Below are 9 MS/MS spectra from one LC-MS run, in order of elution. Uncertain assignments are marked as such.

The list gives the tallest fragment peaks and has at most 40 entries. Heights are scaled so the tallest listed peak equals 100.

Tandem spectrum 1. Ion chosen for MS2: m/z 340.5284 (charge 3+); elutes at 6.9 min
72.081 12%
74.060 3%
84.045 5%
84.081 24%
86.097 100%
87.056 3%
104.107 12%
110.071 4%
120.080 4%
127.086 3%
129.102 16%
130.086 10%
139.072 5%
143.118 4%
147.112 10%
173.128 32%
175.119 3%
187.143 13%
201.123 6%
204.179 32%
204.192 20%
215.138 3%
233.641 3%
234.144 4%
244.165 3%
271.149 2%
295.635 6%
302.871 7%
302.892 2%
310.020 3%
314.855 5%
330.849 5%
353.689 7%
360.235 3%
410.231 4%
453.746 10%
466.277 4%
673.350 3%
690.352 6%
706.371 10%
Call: LSITKD[+14.0157]NSK
Chance of being right: 50%
Could also be: LSITK[+14.0157]DNSK 40%
Localization is not certain.
Matched peaks for the first candidate: 86.097: imm. L/I; 173.128: a2; 84.081: imm. K-NH3; 129.102: y1-H2O; 187.143: int(IT-CO); 706.371: y6; 453.746: y8(2+); 147.112: y1; 130.086: y1-NH3; 353.689: y6(2+); 201.123: b2; 410.231: y7(2+); 234.144: y2; 74.060: y1(2+); 215.138: int(IT); 87.056: imm. N

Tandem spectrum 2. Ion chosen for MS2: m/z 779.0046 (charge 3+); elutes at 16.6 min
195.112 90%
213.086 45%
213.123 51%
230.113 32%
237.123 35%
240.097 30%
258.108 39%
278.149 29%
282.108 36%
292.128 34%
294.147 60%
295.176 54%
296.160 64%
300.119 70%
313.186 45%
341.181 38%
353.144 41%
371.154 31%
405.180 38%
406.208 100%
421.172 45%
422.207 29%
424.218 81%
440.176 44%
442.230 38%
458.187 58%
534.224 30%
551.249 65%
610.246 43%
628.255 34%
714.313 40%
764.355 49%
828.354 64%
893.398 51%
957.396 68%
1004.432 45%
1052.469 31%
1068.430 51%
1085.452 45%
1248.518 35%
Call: [+42.0106]-LGTQPDSASSTYQENYEQM[+15.9949]K
Chance of being right: 90%
Could also be: none
Intensity explained: 72%
Matched peaks: 195.112: b2-H2O; 424.218: b4-H2O; 300.119: int(PDS); 957.396: y7; 551.249: y4; 296.160: b3-H2O; 828.354: y6; 294.147: y2; 458.187: int(PDSAS); 893.398: y7-CH4SO; 213.123: b2; 1068.430: y8-NH3; 764.355: y6-CH4SO; 1085.452: y8; 421.172: int(YQE); 213.086: int(PD); 714.313: y5; 258.108: int(QE); 405.180: y3-NH3; 442.230: b4; 282.108: int(PDS-H2O); 1248.518: y9; 292.128: int(YQ); 230.113: int(TQ); 371.154: int(PDSA); 534.224: y4-NH3; 240.097: int(QE-H2O); 422.207: y3

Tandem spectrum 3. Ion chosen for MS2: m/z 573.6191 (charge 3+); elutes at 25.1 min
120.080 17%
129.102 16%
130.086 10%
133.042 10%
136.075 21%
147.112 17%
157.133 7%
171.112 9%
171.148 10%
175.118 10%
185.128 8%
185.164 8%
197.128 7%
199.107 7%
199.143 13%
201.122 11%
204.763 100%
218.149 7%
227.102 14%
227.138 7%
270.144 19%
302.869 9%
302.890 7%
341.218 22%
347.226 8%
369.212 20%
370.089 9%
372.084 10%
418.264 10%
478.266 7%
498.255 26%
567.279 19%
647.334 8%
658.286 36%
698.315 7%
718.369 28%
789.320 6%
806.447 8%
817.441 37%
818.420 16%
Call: [+26.0157]-VSGVEC[+57.0215]MIVANDATVK
Chance of being right: 90%
Could also be: none
Intensity explained: 47%
Matched peaks: 817.441: y8; 658.286: b6; 718.369: y7; 498.255: b5; 341.218: a4; 369.212: b4; 270.144: b3; 147.112: y1; 129.102: y1-H2O; 201.122: y4-NH3(2+); 133.042: imm. C(cam); 418.264: y4; 130.086: y1-NH3; 647.334: y6; 185.128: a2; 347.226: y3; 789.320: b7

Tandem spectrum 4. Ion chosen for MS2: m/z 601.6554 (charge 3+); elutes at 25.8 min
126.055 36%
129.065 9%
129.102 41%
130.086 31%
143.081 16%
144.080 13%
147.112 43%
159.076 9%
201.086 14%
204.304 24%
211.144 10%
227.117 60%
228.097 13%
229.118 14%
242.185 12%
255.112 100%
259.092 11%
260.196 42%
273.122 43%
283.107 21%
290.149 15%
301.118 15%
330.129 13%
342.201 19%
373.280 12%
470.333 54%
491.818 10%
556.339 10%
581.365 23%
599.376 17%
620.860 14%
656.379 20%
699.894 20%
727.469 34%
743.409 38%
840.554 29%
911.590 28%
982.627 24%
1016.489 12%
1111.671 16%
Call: [+42.0106]-QFSSAEEAALKEPIIK
Chance of being right: 70%
Could also be: other 30%
Matched peaks: 470.333: y4; 147.112: y1; 260.196: y2; 129.102: y1-H2O; 743.409: y14(2+); 727.469: y6; 130.086: y1-NH3; 840.554: y7; 911.590: y8; 982.627: y9; 581.365: y5-H2O; 699.894: y13(2+); 656.379: y12(2+); 599.376: y5; 1111.671: y10; 143.081: a1; 290.149: a2; 301.118: b2-NH3; 620.860: y11(2+); 201.086: int(AE); 330.129: int(AEE); 373.280: y3; 242.185: y2-H2O; 259.092: int(EE); 491.818: y9(2+); 556.339: y10(2+); 211.144: int(PI); 159.076: int(SA)

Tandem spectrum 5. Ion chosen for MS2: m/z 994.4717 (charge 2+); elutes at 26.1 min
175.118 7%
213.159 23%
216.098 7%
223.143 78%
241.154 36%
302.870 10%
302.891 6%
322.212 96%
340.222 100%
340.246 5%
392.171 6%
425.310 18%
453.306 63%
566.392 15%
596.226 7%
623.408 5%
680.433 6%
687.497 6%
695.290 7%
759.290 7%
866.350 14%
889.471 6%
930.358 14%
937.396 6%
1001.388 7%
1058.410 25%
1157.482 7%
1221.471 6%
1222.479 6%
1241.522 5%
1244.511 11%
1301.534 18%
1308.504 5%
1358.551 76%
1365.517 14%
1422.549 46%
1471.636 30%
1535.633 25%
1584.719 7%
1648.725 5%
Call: [+26.0157]-ITVIIGGSYGAGNYGM[+15.9949]C[+57.0215]GR
Chance of being right: 90%
Could also be: none
Intensity explained: 95%
Matched peaks: 340.222: b3; 322.212: b3-H2O; 223.143: b2-H2O; 1358.551: y14-CH4SO; 453.306: b4; 1422.549: y14; 241.154: b2; 1471.636: y15-CH4SO; 1535.633: y15; 1058.410: y10; 213.159: a2; 1301.534: y13-CH4SO; 425.310: a4; 566.392: b5; 930.358: y8; 1365.517: y13; 866.350: y8-CH4SO; 1244.511: y12-CH4SO; 175.118: y1; 596.226: y5; 1157.482: y11-CH4SO; 1001.388: y9; 759.290: y6; 695.290: y6-CH4SO; 1584.719: y16-CH4SO; 392.171: y3; 680.433: b7; 1222.479: y11 13C; 937.396: y9-CH4SO; 1221.471: y11; 1308.504: y12; 623.408: b6; 1648.725: y16

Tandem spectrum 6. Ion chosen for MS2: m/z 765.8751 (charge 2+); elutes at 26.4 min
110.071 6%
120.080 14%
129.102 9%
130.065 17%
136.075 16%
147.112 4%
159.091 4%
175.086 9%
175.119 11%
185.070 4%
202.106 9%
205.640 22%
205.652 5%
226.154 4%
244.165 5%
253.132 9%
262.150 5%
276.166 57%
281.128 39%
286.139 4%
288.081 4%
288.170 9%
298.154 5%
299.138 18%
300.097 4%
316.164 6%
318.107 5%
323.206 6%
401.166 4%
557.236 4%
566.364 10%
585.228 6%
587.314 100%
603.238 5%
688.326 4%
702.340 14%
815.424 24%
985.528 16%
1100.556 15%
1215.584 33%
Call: LW[+15.9949]DDGIIDPVDTR
Chance of being right: 75%
Could also be: other 25%
Matched peaks: 587.314: y5; 276.166: y2; 1215.584: y11; 815.424: y7; 985.528: y9; 1100.556: y10; 702.340: y6; 175.119: y1; 288.170: a2; 316.164: b2; 585.228: b5-H2O; 318.107: int(W[+15.9949]D); 603.238: b5; 298.154: b2-H2O; 159.091: imm. W; 288.081: int(DDG); 401.166: int(DDGI); 286.139: int(DGI)

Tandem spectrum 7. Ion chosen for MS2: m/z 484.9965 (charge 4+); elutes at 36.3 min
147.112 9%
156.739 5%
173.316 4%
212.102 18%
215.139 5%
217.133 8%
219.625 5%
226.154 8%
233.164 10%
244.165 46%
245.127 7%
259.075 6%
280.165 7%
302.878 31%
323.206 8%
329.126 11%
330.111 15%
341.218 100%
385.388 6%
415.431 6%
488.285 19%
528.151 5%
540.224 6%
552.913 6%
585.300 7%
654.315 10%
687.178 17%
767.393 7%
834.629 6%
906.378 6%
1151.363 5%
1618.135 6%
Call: RQNGDDPLMTYRFPPK at M+2
Chance of being right: 85%
Could also be: other 15%
Intensity explained: 49%
Matched peaks: 341.218: y3; 244.165: y2; 488.285: y4; 147.112: y1; 226.154: y2-H2O; 217.133: int(FP-CO); 323.206: y3-H2O; 245.127: int(FP)

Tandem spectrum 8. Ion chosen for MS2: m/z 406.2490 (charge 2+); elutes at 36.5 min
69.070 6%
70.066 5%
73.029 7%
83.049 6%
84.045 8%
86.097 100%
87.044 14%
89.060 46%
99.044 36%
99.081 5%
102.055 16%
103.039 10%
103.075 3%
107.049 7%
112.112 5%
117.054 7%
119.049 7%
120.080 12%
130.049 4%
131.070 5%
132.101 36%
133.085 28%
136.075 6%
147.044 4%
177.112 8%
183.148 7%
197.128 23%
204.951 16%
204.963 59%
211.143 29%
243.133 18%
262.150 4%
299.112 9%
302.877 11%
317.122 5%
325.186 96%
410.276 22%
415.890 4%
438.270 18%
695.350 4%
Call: [+26.0157]-LANLIEI
Chance of being right: 90%
Could also be: none
Intensity explained: 49%
Matched peaks: 86.097: imm. L/I; 325.186: b3; 132.101: y1; 211.143: b2; 410.276: a4; 438.270: b4; 243.133: y2-H2O; 102.055: imm. E; 84.045: imm. E-H2O; 183.148: a2; 112.112: a1

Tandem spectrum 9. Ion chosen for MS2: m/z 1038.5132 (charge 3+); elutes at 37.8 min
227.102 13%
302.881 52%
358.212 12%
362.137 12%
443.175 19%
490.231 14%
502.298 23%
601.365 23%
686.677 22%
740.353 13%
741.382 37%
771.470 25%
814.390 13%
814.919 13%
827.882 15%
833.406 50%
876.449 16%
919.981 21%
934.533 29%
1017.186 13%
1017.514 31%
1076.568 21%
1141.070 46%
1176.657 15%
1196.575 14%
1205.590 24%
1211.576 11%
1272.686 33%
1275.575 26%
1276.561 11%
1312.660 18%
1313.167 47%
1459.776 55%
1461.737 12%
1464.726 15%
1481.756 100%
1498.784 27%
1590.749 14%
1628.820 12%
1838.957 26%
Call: KM[+15.9949]DVTIEPSEEPLFPADELYGIVGANLK with a sodium ion in place of a proton (+21.982 Da); the site is not settled
Chance of being right: 40%
Could also be: other 60%
Matched peaks: 1481.756: y14; 833.406: b7; 1313.167: y24(2+) 13C; 1141.070: y21(2+); 741.382: y14(2+); 1017.514: p-CH4SO(3+) 13C; 934.533: y9; 1838.957: y17; 1275.575: b11; 771.470: y8; 1205.590: y22(2+); 601.365: y6; 502.298: y5; 919.981: y17(2+); 443.175: int(EPSE); 1312.660: y24(2+); 1176.657: y11; 1464.726: y14-NH3; 490.231: b4; 1196.575: y22-H2O(2+); 227.102: int(EP); 1017.186: p-CH4SO(3+); 814.919: y15(2+); 358.212: int(PLF); 1628.820: y15; 362.137: int(M[+15.9949]DV); 1211.576: b11-CH4SO

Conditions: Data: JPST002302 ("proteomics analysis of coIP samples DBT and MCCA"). The sample was sourced from Mus musculus. Conditions of this sample: treatment: anti-MCCA antibody pull-down. Proteolysis: trypsin. Instrument: Q Exactive (fragmentation by HCD).